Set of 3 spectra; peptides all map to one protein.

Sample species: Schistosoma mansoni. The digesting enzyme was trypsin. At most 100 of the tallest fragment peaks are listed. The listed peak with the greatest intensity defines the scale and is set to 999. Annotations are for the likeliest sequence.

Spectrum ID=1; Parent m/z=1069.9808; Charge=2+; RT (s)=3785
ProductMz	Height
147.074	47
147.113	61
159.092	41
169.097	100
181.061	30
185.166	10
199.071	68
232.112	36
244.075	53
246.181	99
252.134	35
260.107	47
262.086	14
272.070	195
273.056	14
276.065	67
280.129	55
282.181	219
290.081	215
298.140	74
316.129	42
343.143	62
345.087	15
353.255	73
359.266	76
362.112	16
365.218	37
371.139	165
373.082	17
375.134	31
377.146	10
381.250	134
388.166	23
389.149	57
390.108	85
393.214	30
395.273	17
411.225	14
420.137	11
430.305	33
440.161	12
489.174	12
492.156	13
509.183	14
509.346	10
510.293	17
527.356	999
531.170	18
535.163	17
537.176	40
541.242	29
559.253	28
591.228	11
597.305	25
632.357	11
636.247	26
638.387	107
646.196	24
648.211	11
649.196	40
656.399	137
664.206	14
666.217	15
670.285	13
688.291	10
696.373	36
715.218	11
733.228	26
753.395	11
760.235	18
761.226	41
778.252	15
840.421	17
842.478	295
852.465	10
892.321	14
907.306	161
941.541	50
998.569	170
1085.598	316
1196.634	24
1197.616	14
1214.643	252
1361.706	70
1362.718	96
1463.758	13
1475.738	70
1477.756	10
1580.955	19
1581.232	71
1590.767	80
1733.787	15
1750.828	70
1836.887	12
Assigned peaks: 147.11 (y1 +K), 246.18 (y2 +V), 359.27 (y3 +L), 430.31 (y4 +A), 527.36 (y5 +P), 656.40 (y6 +E), 842.48 (y7 +W), 941.54 (y8 +V), 998.57 (y9 +G), 1085.60 (y10 +S), 1214.64 (y11 +E), 1361.71 (y12 +F), 1590.77 (y14 +DN), 290.08 (b2 +EC[+57.0215]), 389.15 (b3 +V), 664.21 (b5 +C[+57.0215]D), 778.25 (b6 +N), 638.39 (y6-H2O), 1196.63 (y11-H2O), 1197.62 (y11-NH3), 1733.79 (y15-NH3), 272.07 (b2-H2O), 371.14 (b3-H2O), 531.17 (b4-H2O), 646.20 (b5-H2O), 760.24 (b6-H2O), 761.23 (b6-NH3), 907.31 (b7-H2O), 262.09 (a2), 169.10 (int. PA), 232.11 (int. C[+57.0215]V-CO), 260.11 (int. C[+57.0215]V), 276.07 (int. C[+57.0215]D), 280.13 (int. EPA-H2O), 282.18 (int. PAL), 298.14 (int. EPA), 316.13 (int. WE), 375.13 (int. VC[+57.0215]D), 377.15 (int. DNF), 381.25 (int. PALV), 390.11 (int. C[+57.0215]DN), 411.23 (int. EPAL), 420.14 (int. C[+57.0215]VC[+57.0215]), 489.17 (int. VC[+57.0215]DN), 535.16 (int. C[+57.0215]VC[+57.0215]D), 537.18 (int. C[+57.0215]DNF), 159.09 (W immonium), 1362.72 (y12 iso1)
Putative peptide: EC[+57.0215]VC[+57.0215]DNFESGVWEPALVK
Est. probability: 99%

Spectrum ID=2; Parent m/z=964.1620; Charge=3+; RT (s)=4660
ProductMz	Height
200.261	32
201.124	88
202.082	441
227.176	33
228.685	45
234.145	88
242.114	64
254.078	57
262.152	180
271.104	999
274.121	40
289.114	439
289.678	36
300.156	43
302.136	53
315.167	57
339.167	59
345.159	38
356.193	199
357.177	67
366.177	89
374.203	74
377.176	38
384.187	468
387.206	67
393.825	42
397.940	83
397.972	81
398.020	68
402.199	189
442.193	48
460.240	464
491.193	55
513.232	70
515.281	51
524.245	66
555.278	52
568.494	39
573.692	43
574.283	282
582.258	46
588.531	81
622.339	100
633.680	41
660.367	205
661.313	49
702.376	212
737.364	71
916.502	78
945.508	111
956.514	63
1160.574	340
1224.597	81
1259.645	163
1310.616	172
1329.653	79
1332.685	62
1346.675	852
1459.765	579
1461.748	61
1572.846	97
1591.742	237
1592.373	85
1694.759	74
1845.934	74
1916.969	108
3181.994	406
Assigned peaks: 234.15 (y2 +SK), 460.24 (y4 +PE), 574.28 (y5 +N), 702.38 (y6 +K), 916.50 (y8 +TI), 1160.57 (y10 +DE), 1259.65 (y11 +V), 1346.68 (y12 +S), 1459.77 (y13 +L), 1572.85 (y14 +L), 202.08 (b2 +SN), 289.11 (b3 +S), 402.20 (b4 +I), 515.28 (b5 +I), 1845.93 (b18), 1329.65 (y12-NH3), 271.10 (b3-H2O), 384.19 (b4-H2O), 374.20 (a4), 201.12 (int. SI), 227.18 (int. II), 274.12 (int. C[+57.0215]L), 302.14 (int. ATE), 315.17 (int. NSI), 345.16 (int. AC[+57.0215]L), 387.21 (int. C[+57.0215]LL)
Putative peptide: SNSIISATEAAC[+57.0215]LLLSVDETIKNPESK
Est. probability: 99%

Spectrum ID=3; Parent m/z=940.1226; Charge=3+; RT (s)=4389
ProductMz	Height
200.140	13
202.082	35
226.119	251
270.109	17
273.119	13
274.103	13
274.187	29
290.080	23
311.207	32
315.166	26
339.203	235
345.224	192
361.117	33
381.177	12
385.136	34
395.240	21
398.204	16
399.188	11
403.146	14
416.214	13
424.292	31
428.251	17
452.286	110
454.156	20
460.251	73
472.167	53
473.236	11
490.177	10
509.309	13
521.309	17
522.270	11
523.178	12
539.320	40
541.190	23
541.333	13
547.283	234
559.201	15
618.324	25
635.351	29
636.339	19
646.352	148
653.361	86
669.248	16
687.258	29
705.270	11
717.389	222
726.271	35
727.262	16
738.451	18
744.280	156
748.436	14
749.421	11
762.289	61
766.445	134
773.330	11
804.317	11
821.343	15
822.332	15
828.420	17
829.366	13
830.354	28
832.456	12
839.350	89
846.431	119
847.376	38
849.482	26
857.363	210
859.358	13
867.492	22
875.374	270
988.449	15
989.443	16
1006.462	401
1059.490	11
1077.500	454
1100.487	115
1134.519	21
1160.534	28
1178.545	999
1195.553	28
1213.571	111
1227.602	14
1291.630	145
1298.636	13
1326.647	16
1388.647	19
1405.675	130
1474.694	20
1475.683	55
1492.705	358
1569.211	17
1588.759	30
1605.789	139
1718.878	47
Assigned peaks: 274.19 (y2 +VR), 345.22 (y3 +A), 460.25 (y4 +D), 547.28 (y5 +S), 646.35 (y6 +V), 717.39 (y7 +A), 846.43 (y8 +E), 1006.46 (y9 +C[+57.0215]), 1077.50 (y10 +A), 1178.55 (y11 +T), 1291.63 (y12 +I), 1405.68 (y13 +N), 1492.71 (y14 +S), 1605.79 (y15 +I), 1718.88 (y16 +I), 403.15 (b4), 490.18 (b5 +S), 705.27 (b7 +SQ), 762.29 (b8 +G), 875.37 (b9 +I), 1100.49 (b11 +PQ), 1213.57 (b12 +I), 1326.65 (b13 +I), 315.17 (y6-NH3²⁺), 828.42 (y8-H2O), 988.45 (y9-H2O), 989.44 (y9-NH3), 1059.49 (y10-H2O), 1160.53 (y11-H2O), 1388.65 (y13-NH3), 1474.69 (y14-H2O), 1475.68 (y14-NH3), 1588.76 (y15-NH3), 270.11 (b3-H2O), 385.14 (b4-H2O), 472.17 (b5-H2O), 559.20 (b6-H2O), 687.26 (b7-H2O), 744.28 (b8-H2O), 857.36 (b9-H2O), 1195.55 (b12-H2O), 847.38 (a9), 202.08 (int. SN), 226.12 (int. PQ), 273.12 (int. SQG), 274.10 (int. GTD), 290.08 (int. C[+57.0215]E), 339.20 (int. IPQ), 361.12 (int. AC[+57.0215]E), 416.21 (int. SNIT), 428.25 (int. IISN), 452.29 (int. IPQI), 539.32 (int. PQIIS), 653.36 (int. PQIISN)
Putative peptide: EGTDSSQGIPQIISNITAC[+57.0215]EAVSDAVR
Est. probability: 99%

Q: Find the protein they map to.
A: T-complex protein 1 subunit eta (A0A3Q0KPW4).

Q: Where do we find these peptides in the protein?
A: EGTDSSQGIPQIISNITACEAVSDAVR (12-38), ECVCDNFESGVWEPALVK (483-500), SNSIISATEAACLLLSVDETIKNPESK (501-527).

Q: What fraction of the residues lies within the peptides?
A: 72 of the 542 residues, or 13%.